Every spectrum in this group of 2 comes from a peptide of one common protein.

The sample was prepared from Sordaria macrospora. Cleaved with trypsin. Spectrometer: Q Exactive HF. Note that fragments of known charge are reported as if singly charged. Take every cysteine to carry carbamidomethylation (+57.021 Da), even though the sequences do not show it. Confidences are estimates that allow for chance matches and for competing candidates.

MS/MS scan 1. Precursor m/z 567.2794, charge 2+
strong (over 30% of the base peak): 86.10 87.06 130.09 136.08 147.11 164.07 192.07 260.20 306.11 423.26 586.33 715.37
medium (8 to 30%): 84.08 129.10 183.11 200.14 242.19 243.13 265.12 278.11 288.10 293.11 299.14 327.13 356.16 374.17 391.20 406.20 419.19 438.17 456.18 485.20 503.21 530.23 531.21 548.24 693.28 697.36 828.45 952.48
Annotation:
y1+ +K: 147.11
y2+ +L: 260.20
y3+ +Y: 423.26
y4+ +Y: 586.33
y5+ +E: 715.37
y6+ +L: 828.45
b1+ +(fo)-Y: 192.07
b2+ +N: 306.11
b3+ +L: 419.19
b4+ +E: 548.24
y1-H2O+: 129.10
y1-NH3+: 130.09
y2-H2O+: 242.19
y5-H2O+: 697.36
b2-H2O+: 288.10
b4-H2O+: 530.23
b4-NH3+: 531.21
b5-H2O+: 693.28
a1+: 164.07
a2+: 278.11
a3+: 391.20
int LE: 243.13
int EY-CO: 265.12
int EY: 293.11
int YY-CO: 299.14
int YY: 327.13
int LEY: 406.20
int EYY-H2O: 438.17
int EYY: 456.18
immonium K-NH3: 84.08
immonium L/I: 86.10
immonium N: 87.06
immonium Y: 136.08
Possible identities:
1. (fo)-YNLEYYLK	fairly high, 90%

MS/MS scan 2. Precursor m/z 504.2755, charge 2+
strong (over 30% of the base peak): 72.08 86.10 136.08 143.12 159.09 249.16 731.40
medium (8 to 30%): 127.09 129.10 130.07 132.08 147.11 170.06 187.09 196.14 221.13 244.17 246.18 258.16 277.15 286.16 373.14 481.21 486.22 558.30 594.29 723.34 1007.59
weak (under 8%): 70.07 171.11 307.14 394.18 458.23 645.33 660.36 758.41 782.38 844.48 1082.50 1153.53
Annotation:
y1+ +K: 147.11
y2+ +V: 246.18
y6+: 660.36
y7+ +A: 731.40
y8+ +L: 844.48
b2+ +YL: 277.15
y1-H2O+: 129.10
a2+: 249.16
int AGDE: 373.14
immonium V: 72.08
immonium L/I: 86.10
immonium Y: 136.08
Possible identities:
1. YLAGDEIVK	high, 99%

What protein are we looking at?
Pyruvate carboxylase (SMACR_05967, A0A8S8ZUM7).

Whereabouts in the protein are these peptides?
YLAGDEIVK (83-91), YNLEYYLK (690-697).

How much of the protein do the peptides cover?
covered=17; length=1153 residues; coverage=1%